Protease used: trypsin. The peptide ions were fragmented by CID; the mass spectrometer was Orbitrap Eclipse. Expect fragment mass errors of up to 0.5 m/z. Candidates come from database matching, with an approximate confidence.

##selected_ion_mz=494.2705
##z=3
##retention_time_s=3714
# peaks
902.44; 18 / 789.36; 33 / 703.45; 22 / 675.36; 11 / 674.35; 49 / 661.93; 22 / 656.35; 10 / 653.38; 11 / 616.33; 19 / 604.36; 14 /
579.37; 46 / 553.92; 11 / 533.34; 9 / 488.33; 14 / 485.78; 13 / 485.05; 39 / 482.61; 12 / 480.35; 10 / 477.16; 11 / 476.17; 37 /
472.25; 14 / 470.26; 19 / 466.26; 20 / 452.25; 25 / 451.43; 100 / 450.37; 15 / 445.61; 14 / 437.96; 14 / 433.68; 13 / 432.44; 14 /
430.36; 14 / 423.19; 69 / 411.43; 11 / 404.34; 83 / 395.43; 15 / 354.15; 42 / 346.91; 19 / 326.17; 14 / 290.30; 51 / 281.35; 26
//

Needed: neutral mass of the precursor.
Multiplying (m/z − 1.00728) by 3 gives a neutral mass of 1479.790 Da.

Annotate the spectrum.
| m/z | ion |
|---|---|
| 451.43 | y1 |
| 579.37 | y2 |
| 290.30 | y2²⁺ |
| 346.91 | y3²⁺ |
| 404.34 | y4²⁺ |
| 553.92 | y6²⁺ |
| 604.36 | y7²⁺ |
| 661.93 | y8²⁺ |
| 674.35 | b6 |
| 789.36 | b7 |
| 395.43 | b7²⁺ |
| 902.44 | b8 |
| 470.26 | b5-H2O |
| 656.35 | b6-H2O |
| 452.25 | y1 13C |
| 675.36 | b6 13C |

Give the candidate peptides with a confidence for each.
1. SADTLWDIQK[TMTpro]	0.99

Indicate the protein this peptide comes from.
L-lactate dehydrogenase B chain (LDHB, P07195), residues 320 to 329.

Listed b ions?
b6, b7 and b8.

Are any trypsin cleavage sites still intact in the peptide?
No missed cleavages.